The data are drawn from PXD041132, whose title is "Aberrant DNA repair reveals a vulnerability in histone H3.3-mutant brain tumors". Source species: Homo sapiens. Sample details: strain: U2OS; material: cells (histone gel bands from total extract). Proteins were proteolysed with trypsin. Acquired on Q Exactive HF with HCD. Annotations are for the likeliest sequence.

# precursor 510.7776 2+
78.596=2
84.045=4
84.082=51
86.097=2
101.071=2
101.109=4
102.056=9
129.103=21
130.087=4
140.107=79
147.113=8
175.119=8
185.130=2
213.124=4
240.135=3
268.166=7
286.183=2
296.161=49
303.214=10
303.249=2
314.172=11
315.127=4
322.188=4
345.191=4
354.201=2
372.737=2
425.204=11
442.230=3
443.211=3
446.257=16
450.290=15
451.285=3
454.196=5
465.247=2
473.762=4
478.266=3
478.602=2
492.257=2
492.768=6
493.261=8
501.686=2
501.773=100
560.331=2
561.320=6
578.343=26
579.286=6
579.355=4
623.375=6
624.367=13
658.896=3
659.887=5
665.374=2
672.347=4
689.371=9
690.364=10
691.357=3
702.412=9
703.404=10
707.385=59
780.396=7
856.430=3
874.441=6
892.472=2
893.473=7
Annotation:
precursor-H2O 2+ 501.77
y5 707.39
Imm-K-NH3 84.08
b2-H2O 296.16
y4 578.34
y1-H2O 129.10
y6 2+ 446.26
y3 450.29
b3-H2O 425.20
b2 314.17
y2 303.21
y5-NH3 690.36
y5-H2O 689.37
a1 102.06
y1 147.11
y4-NH3 561.32
b6 874.44
y1-NH3 130.09
Imm-K 101.11
y5-H2O 2+ 345.19
Imm-E-H2O 84.05
b3 443.21
internal-K[Propionyl]EQ 442.23
b6-H2O 856.43
y4-H2O 560.33
y5 2+ 354.20
Imm-Q 101.07
Interpretation: EK[Propionyl]EQFRK
Estimated probability: 0.90
Lower-ranked matches: none close
PTMs: propionylation on K2
Precursor mass error: +0.6 ppm
Bonds covered: 6 of 6
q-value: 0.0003
Protein's organism: Homo sapiens
Order not fixed by the main ion series: none